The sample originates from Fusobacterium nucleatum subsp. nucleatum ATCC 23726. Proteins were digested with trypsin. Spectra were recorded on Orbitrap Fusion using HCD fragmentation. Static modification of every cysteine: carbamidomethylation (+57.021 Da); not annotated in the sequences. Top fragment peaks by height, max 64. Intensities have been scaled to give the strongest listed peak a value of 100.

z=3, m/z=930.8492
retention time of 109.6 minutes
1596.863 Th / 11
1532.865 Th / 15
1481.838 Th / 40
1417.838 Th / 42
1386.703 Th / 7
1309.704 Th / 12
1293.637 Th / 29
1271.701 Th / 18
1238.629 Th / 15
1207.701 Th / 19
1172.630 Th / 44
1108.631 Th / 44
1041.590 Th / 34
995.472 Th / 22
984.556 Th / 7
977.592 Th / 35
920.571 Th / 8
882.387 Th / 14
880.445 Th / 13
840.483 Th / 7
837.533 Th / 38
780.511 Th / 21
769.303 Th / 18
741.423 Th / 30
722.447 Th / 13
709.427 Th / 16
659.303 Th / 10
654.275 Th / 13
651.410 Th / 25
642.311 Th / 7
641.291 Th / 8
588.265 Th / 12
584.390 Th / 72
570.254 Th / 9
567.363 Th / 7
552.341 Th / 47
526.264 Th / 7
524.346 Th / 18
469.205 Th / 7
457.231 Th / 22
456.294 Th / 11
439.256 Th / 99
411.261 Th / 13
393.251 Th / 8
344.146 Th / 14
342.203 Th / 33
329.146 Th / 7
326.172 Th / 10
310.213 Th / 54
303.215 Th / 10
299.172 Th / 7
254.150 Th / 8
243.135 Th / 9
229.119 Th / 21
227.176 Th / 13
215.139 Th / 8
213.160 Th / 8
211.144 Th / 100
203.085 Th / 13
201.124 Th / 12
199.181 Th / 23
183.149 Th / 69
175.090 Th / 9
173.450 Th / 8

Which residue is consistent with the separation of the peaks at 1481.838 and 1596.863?
With a residue mass of 115.027, aspartate (D) matches the gap of 115.025.

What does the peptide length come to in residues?
28 residues in total.

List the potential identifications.
PLVEIVATGTGGVDPLVMGM[Oxidation]GPVPAIRK [confident, 98%]

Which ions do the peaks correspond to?
303.22 = y_2 +RK, 584.39 = y_5 +PAI, 780.51 = y_7 +PV, 837.53 = y_8 +G, 1041.59 = y_10 +GM[Oxidation], 1172.63 = y_11 +M, 1271.70 = y_12 +V, 1481.84 = y_14 +PL, 741.42 = y_14(2+), 1596.86 = y_15 +D, 211.14 = b_2 +PL, 310.21 = b_3 +V, 439.26 = b_4 +E, 552.34 = b_5 +I, 651.41 = b_6 +V, 722.45 = b_7 +A, 1309.70 = b_14, 567.36 = y_5-NH3, 920.57 = y_9-CH4SO, 977.59 = y_10-CH4SO, 1108.63 = y_11-CH4SO, 1207.70 = y_12-CH4SO, 1417.84 = y_14-CH4SO, 709.43 = y_14-CH4SO(2+), 1532.87 = y_15-CH4SO, 183.15 = a_2, 411.26 = a_4, 524.35 = a_5, 201.12 = internal VE-CO, 213.16 = internal LV, 215.14 = internal EI-CO, 229.12 = internal VE, 243.14 = internal EI, 254.15 = internal GPV, 326.17 = internal DPL, 329.15 = internal GGVD, 342.20 = internal LVE